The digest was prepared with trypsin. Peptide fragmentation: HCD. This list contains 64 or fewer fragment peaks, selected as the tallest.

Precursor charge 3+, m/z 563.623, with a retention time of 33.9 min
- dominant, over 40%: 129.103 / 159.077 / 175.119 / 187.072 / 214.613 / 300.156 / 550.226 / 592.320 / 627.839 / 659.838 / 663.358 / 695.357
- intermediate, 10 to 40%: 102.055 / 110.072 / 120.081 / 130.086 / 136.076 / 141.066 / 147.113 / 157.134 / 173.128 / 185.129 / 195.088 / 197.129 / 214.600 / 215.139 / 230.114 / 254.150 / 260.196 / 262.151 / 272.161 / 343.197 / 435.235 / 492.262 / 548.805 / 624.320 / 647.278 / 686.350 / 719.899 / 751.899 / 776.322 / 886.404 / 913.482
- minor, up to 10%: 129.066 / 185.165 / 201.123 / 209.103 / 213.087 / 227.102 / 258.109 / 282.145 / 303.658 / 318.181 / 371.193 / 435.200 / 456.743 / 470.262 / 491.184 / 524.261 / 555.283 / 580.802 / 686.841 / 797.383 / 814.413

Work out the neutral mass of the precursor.
Mass (neutral) 1687.847 Da, computed as (m/z − 1.00728) × 3.

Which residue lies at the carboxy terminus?
Arginine [R].

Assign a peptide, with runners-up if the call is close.
GEIAASIATHM[Oxidation]RPYR (confidence 0.99)

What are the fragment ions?
y1+ 175.119; y3+ 435.235; y8++ 524.261; y9++ 580.802; y10++ 624.320; y11++ 659.838; y12++ 695.357; y13++ 751.899; b2+ 187.072; b3+ 300.156; b4+ 371.193; y8-CH4SO++ 492.262; y9-CH4SO++ 548.805; y10-CH4SO++ 592.320; y11-CH4SO++ 627.839; y12-CH4SO++ 663.358; y12-H2O++ 686.350; y12-NH3++ 686.841; y13-CH4SO++ 719.899; b3-H2O+ 282.145; a2+ 159.077; a3+ 272.161; a4+ 343.197; internal AAS 230.114; immonium E 102.055; immonium H 110.072; immonium Y 136.076

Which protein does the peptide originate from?
Protein SCO1 homolog, mitochondrial (SCO1, O75880, Homo sapiens), residues 284 to 298.

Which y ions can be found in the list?
y1, y3, y8, y9, y10, y11, y12 and y13.

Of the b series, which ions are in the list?
b2, b3 and b4.